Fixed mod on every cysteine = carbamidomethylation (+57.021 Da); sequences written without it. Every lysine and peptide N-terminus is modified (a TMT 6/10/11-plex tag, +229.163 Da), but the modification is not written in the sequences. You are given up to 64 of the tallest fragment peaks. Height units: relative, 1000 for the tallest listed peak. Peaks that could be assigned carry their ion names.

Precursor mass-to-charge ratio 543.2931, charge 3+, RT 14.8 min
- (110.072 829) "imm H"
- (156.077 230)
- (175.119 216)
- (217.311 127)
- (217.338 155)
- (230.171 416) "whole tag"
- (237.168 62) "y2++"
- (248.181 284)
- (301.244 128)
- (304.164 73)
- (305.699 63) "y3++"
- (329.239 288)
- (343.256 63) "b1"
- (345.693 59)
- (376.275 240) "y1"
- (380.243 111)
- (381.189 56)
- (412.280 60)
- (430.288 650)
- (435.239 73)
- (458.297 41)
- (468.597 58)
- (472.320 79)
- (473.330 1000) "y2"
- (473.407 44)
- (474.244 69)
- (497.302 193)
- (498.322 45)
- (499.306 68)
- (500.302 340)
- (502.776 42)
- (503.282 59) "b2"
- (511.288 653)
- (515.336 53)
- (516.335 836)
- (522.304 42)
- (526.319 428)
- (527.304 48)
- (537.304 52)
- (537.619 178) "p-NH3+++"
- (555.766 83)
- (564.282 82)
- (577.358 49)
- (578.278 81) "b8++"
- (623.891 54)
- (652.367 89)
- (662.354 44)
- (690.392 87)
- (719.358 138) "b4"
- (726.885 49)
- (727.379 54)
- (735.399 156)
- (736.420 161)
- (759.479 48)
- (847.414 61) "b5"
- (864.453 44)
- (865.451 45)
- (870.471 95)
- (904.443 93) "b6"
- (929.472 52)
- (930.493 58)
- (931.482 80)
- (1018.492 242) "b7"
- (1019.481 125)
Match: LCSEQGNHPK
Match confidence: 0.99
Bond coverage: 8 of 9; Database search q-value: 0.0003; Stretches of unproven order: S3-E4

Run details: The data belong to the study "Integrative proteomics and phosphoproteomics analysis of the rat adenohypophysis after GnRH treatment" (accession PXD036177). The biological material was derived from Rattus norvegicus. Experimental condition: material: adenohypophysis; multiplexed conditions: negative control and GnRH (gonadorelin) treated. Digestion was done with trypsin. Instrument: Q Exactive HF (fragmentation by HCD).